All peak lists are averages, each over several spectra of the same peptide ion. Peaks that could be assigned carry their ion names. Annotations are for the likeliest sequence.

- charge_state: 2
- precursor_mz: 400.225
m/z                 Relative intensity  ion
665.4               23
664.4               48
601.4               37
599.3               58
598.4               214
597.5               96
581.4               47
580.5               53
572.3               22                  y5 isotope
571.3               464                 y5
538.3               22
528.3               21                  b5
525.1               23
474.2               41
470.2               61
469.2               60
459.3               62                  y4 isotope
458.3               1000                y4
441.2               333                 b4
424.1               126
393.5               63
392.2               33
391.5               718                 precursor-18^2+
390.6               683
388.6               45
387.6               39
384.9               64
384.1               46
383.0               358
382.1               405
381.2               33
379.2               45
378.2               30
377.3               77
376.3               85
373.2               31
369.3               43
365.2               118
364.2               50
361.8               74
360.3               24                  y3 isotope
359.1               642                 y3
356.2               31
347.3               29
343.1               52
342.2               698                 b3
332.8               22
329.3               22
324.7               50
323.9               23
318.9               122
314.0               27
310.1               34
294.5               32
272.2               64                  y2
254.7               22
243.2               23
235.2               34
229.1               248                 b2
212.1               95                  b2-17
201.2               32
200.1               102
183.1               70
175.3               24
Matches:
  NNLVSPR	high, 99%
Molecular formula: C33H58N12O11
Monoisotopic mass: 798.4348 Da
Intensity explained: 52%
Protein match: DNA-directed RNA polymerase III subunit rpc1 (rpc1, O94666)
Residues: 521-527
Residues whose order the peaks leave open: P6-R7

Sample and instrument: The sample derives from Schizosaccharomyces pombe. How were the ions fragmented? By CID. Fragment tolerance: 0.5 m/z.